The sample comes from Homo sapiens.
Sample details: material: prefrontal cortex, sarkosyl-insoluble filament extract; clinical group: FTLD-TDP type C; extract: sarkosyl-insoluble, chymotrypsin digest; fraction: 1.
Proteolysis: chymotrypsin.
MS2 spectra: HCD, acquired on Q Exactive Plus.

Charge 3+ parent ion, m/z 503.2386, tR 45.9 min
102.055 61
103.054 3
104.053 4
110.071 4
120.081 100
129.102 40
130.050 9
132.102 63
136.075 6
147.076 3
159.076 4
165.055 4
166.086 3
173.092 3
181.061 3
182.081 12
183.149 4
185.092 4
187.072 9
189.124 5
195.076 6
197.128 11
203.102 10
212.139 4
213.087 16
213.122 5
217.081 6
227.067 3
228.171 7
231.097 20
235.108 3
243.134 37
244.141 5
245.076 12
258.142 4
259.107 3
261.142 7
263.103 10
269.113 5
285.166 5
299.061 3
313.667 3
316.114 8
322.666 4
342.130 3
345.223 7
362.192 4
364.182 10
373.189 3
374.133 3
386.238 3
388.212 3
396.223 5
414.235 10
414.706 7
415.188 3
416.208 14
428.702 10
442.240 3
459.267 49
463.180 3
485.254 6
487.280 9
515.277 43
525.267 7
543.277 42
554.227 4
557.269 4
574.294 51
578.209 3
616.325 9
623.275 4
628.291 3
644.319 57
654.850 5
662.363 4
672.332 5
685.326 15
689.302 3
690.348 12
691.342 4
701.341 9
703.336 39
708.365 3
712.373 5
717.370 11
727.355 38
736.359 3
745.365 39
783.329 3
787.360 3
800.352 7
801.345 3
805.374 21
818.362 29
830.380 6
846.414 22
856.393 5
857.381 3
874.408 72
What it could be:
1. KVGEEFDEDNRGL: 99%
Monoisotopic mass: 1506.6951 Da | Intensity explained: 44% | Protein match: Retinoid-binding protein 7 (RBP7, Q96R05) | Location: 66-78 | Neutral mass: 1506.694 Da
Peak annotations: immonium F at 120.081, y1 at 132.102, immonium E at 102.055, y5 at 574.294, y4 at 459.267, b5 at 543.277, y6 at 703.336, y7 at 818.362, b7 at 805.374, y6-H2O at 685.326, b6 at 690.348, b4 at 414.235, int GEE at 316.114, b5-H2O at 525.267, b2 at 228.171, y3 at 345.223, y7-H2O at 800.352, b4-H2O at 396.223, y2 at 189.124, b6-H2O at 672.332, y5-NH3 at 557.269, b7-H2O at 787.360, int GEEF at 463.180, y4-NH3 at 442.240, y7-NH3 at 801.345, a4 at 386.238